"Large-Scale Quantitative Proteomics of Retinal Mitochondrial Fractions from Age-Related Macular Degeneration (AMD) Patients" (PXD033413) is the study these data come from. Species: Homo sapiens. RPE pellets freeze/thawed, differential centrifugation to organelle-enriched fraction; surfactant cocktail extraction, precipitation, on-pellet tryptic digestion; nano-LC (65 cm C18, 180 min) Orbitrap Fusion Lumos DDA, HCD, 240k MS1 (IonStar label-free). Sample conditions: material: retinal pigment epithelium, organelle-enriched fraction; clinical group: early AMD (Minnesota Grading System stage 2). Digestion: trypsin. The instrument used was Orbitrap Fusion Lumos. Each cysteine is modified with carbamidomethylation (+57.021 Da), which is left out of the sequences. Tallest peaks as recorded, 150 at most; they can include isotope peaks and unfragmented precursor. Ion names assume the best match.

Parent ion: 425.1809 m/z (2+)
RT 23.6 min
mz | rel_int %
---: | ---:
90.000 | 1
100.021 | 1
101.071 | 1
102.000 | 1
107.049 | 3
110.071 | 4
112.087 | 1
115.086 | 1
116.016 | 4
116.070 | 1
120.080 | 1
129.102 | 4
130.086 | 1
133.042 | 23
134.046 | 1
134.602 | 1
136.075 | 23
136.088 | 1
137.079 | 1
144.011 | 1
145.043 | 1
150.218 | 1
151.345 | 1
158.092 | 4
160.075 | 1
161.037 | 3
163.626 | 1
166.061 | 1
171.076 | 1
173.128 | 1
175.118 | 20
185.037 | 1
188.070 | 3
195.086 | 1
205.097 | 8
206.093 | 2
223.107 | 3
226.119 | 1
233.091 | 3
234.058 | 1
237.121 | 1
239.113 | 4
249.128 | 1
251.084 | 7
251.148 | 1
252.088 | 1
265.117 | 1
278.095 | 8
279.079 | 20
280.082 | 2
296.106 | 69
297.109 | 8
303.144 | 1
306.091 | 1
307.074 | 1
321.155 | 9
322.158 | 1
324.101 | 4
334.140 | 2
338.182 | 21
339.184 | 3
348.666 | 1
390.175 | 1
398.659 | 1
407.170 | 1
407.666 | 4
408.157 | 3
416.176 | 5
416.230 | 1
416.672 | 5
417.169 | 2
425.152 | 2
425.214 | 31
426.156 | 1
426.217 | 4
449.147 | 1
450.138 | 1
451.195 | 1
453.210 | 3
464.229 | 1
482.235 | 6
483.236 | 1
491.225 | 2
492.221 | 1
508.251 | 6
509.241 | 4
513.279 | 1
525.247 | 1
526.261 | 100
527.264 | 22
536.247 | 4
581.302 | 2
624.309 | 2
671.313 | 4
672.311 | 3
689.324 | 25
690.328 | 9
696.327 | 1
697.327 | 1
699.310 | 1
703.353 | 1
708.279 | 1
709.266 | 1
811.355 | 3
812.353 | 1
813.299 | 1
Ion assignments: no assignments
Likeliest peptide: no reliable match
Precursor neutral mass: 848.347 Da